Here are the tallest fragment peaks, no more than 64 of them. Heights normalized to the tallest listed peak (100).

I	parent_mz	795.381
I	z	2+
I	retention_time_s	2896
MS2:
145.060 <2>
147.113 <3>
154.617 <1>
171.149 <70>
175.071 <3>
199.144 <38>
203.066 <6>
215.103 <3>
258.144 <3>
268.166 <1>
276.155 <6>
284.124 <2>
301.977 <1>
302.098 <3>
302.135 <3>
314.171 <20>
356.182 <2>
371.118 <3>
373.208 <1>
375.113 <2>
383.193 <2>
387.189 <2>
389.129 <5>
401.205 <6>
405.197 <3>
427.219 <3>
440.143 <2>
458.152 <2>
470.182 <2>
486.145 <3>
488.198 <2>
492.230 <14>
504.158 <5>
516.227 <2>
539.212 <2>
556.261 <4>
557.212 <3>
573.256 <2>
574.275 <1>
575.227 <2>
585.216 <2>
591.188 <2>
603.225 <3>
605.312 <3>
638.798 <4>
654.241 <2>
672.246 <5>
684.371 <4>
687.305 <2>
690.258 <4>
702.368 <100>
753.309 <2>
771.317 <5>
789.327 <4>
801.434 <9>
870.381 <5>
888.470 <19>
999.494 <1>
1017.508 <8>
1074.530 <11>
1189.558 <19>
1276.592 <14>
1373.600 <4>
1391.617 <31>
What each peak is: y1 at 147.113 | y2 at 276.155 | y3 at 405.197 | y4 at 492.230 | y5 at 605.312 | y6 at 702.368 | y7 at 801.434 | y8 at 888.470 | y9 at 1017.508 | y10 at 1074.530 | y11 at 1189.558 | y12 at 1276.592 | y12++ at 638.798 | y13 at 1391.617 | b2 at 199.144 | b3 at 314.171 | b4 at 401.205 | b5 at 516.227 | b6 at 573.256 | b8 at 789.327 | y2-H2O at 258.144 | y3-H2O at 387.189 | y9-H2O at 999.494 | y13-H2O at 1373.600 | y13-H2O++ at 687.305 | b4-H2O at 383.193 | b8-H2O at 771.317 | b9-H2O at 870.381 | a2 at 171.149 | a4 at 373.208 | int(DS-CO) at 175.071 | int(DS) at 203.066 | int(VD) at 215.103 | int(VDS-H2O) at 284.124 | int(N(+0.98)GE) at 302.098 | int(VDS) at 302.135 | int(DSN(+0.98)G) at 375.113 | int(SN(+0.98)GE) at 389.129 | int(PLSE) at 427.219 | int(PLSEE) at 556.261
Interpretation: VVDSN(+0.98)GESVPLSEEK (prob. 99%)
Modified residues: deamidation on N5 | Formula: C66H108N16O29 | Matched intensity: 88% | Backbone bonds with an ion: 13 of 14 | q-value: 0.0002 | Order not fixed by the main ion series: none

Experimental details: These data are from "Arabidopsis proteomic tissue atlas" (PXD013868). Sample: Arabidopsis thaliana. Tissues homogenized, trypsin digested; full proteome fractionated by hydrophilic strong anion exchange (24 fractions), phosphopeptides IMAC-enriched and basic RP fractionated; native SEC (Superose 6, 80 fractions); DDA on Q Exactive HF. Digestion was done with trypsin. The peptide ions were fragmented by HCD; the mass spectrometer was Q Exactive HF.